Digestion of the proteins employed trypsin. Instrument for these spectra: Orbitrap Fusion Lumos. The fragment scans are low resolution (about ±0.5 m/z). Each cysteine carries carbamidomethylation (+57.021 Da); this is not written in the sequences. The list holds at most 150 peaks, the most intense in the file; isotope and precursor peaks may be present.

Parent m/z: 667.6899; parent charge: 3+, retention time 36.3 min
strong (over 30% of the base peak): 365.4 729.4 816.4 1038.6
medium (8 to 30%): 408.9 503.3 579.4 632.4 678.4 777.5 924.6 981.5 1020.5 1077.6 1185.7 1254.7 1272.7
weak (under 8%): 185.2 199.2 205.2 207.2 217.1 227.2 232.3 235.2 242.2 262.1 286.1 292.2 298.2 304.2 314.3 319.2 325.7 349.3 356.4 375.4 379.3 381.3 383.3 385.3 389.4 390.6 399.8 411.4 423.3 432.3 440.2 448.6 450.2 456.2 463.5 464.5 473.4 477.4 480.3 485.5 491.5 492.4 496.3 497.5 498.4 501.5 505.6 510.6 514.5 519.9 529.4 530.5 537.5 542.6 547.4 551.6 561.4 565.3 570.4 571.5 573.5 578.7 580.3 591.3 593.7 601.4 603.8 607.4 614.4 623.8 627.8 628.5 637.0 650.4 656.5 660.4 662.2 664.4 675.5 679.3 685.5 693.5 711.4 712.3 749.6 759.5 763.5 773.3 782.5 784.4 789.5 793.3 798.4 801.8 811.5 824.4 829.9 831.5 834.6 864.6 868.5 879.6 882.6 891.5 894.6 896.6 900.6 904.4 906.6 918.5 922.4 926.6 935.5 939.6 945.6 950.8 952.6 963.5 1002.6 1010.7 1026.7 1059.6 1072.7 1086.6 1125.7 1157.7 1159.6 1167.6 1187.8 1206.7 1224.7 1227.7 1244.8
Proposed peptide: IGAIHSVVFGGFSPEALSGR [0.99]
Chemical formula: C91H141N25O26
Calculated monoisotopic mass: 2000.0480 Da
Backbone bonds with an ion: 13 of 19
Order not shown by the fragments: I1-H5, S18-R20
Assignments:
319.2: y3
365.4: y7 2+
408.9: y8 2+
432.3: y4
492.4: b5
503.3: y5
519.9: b11 2+
579.4: b6
580.3: b6 iso1
614.4: y6-H2O
632.4: y6
637.0: b13 2+
650.4: a7
660.4: b7-H2O
678.4: b7
679.3: b7 iso1
729.4: y7
749.6: a8
759.5: b8-H2O
777.5: b8
798.4: y8-H2O
816.4: y8
906.6: b9-H2O
924.6: b9
981.5: b10
1020.5: y10
1038.6: b11
1059.6: y11-H2O
1077.6: y11
1185.7: b12
1224.7: y12
1254.7: b13-H2O
1272.7: b13